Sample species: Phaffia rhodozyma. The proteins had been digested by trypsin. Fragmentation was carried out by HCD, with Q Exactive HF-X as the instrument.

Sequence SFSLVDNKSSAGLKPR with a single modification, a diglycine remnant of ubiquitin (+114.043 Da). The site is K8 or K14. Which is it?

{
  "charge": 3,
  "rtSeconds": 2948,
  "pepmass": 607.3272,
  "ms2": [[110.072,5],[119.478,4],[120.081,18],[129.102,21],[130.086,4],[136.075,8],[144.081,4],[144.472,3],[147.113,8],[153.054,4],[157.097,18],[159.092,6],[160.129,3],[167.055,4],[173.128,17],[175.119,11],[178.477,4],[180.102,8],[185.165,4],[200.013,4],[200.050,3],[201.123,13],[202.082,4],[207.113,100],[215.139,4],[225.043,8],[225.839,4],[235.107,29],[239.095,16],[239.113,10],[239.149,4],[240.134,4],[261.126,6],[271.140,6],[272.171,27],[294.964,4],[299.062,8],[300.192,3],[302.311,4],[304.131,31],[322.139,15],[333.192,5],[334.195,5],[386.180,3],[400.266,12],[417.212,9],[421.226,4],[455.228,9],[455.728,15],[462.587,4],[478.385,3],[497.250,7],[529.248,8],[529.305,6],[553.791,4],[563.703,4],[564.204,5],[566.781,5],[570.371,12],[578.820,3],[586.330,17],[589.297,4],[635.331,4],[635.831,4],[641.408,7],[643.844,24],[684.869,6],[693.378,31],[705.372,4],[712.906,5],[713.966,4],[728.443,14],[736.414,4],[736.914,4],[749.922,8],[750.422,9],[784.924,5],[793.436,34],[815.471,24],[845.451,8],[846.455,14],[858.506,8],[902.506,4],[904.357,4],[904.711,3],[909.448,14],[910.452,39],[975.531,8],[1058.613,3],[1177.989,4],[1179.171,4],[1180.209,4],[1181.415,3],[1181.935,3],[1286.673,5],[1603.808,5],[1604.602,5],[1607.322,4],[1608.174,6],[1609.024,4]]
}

Fits K8, not K14: y3 at 400.266, y7 at 728.443 and y8 at 815.471. The modification is placed on K8, which gives SFSLVDNK(gg)SSAGLKPR.

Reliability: near certain
Fragment matches: {"120.08": "F immonium", "173.13": "internal SL-CO", "175.12": "y1", "201.12": "internal SL", "207.11": "a2", "235.11": "b2", "272.17": "y2", "300.19": "internal SLV", "304.13": "b3-H2O", "322.14": "b3", "400.27": "y3", "417.21": "b4-H2O", "529.31": "y9^2", "570.37": "y5", "586.33": "y10^2", "635.33": "y11-NH3^2", "635.83": "y11-NH3^2+i", "641.41": "y6", "643.84": "y11^2", "684.87": "y12-NH3^2", "693.38": "y12^2", "728.44": "y7", "749.92": "y13^2", "750.42": "y13^2+i", "784.92": "y14-NH3^2", "793.44": "y14^2", "815.47": "y8", "1286.67": "y11"}